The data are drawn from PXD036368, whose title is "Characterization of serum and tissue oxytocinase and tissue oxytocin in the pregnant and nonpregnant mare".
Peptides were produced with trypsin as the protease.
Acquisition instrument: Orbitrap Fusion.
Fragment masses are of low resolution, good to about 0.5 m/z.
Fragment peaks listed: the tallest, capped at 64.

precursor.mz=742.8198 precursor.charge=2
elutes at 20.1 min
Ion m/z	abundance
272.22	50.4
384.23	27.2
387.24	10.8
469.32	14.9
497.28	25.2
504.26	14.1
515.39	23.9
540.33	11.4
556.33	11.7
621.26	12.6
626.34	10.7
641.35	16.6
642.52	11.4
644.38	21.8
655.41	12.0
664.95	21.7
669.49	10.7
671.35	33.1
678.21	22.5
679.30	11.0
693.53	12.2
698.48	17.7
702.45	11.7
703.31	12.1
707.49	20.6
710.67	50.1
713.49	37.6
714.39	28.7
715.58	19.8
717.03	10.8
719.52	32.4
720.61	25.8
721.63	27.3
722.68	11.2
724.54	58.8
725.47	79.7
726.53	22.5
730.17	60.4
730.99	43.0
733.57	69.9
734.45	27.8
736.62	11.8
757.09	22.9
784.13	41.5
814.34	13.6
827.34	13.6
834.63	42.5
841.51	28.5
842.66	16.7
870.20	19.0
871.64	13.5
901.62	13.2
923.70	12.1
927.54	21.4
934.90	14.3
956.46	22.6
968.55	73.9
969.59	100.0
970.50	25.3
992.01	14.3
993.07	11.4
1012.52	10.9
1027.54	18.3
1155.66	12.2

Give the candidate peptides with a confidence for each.
VGADDADGIDM[+15.9949]AYR, very high

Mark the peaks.
y4+: 556.33
y5+ +D: 671.35
y6+ +I: 784.13
y7+ +G: 841.51
y8+ +D: 956.46
y9+ +A: 1027.54
y12++ +ADD: 664.95
y13++ +G: 693.53
b7+: 644.38
b9+ +GI: 814.34
b7-H2O+: 626.34
precursor-H2O++: 733.57
y7+ iso1: 842.66

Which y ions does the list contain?
y4, y5, y6, y7, y8, y9, y12 and y13.